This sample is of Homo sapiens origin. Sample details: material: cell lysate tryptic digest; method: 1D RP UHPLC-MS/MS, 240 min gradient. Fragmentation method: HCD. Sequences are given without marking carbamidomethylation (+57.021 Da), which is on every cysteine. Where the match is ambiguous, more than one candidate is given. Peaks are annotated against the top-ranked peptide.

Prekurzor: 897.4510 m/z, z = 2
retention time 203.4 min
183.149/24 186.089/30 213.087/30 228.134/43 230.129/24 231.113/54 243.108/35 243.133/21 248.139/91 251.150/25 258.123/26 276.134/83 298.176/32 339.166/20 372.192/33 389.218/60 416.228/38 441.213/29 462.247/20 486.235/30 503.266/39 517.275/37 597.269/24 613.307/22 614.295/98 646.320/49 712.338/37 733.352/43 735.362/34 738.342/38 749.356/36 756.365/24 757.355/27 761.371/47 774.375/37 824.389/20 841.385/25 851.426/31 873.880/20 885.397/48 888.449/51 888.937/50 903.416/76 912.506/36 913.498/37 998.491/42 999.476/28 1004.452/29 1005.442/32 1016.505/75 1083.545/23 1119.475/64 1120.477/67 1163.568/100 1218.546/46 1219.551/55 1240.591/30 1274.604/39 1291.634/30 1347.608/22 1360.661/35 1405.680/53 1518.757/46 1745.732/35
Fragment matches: int LN 228.134; int NQ 243.108; int LE 243.133; a2 248.139; int HL 251.150; b2-H2O 258.123; b2 276.134; b3-NH3 372.192; b3 389.218; y3 416.228; b4-NH3 486.235; b4 503.266; y4 517.275; b5-H2O 613.307; b5-NH3 614.295; y5 646.320; b12-H2O²⁺ 749.356; y6-H2O 756.365; y6-NH3 757.355; b6-NH3 761.371; y6 774.375; y7-H2O 885.397; prec-H2O²⁺ 888.449; prec-NH3²⁺ 888.937; y7 903.416; y8-H2O 998.491; y8-NH3 999.476; y8 1016.505; y9 1163.568; y10-NH3 1274.604; y10 1291.634; b11-H2O 1360.661; y11 1405.680; y12 1518.757
Peptide candidates: {"QFLNQFLEQETHLF": "confident, 99%"}
Molecular formula: C84H120N20O24 | Mass error: +5.0 ppm | Share of listed intensity explained: 61% | Bonds covered: 10 of 13 | Protein match: RAD50-interacting protein 1 (RINT1, Q6NUQ1) | Taxon: Homo sapiens | Neutral mass: 1792.887 Da | Order not shown by the fragments: Q1-F2, H12-F14